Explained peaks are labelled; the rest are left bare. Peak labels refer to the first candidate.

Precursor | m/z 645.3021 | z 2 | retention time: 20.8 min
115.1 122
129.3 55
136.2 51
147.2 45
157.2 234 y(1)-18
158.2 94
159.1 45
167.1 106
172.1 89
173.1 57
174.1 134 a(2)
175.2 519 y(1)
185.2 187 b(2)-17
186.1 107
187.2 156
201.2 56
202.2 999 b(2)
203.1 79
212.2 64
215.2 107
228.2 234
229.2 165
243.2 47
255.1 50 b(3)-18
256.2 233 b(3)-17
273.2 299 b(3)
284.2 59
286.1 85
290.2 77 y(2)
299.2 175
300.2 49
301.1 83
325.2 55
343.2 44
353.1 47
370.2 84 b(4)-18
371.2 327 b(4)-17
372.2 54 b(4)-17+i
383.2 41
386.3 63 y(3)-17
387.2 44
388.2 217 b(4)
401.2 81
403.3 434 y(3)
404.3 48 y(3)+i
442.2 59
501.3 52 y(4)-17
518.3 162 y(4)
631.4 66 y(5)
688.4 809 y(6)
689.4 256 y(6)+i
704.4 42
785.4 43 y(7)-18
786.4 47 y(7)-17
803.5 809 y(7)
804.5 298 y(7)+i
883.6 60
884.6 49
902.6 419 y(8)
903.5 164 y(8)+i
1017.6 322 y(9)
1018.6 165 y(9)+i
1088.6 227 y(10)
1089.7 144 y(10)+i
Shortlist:
1. SNADVDGLDLDR: 0.99
Formula: C51H84N16O23 | Calculated mass: 1288.5895 Da | Error: +0.1 ppm | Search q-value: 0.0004 | Taxon: Apis mellifera | Observed mass: 1288.590 Da | Order not shown by the fragments: S1-N2

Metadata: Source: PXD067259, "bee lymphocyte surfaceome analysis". The specimen is from Apis mellifera. Conditions of this sample: material: hemocytes; extract: cell-surface tryptic shaving peptides. The enzyme used for digestion was trypsin. Spectra were recorded on Orbitrap Exploris 240 using HCD fragmentation. Fragment m/z values are accurate only to about 0.5.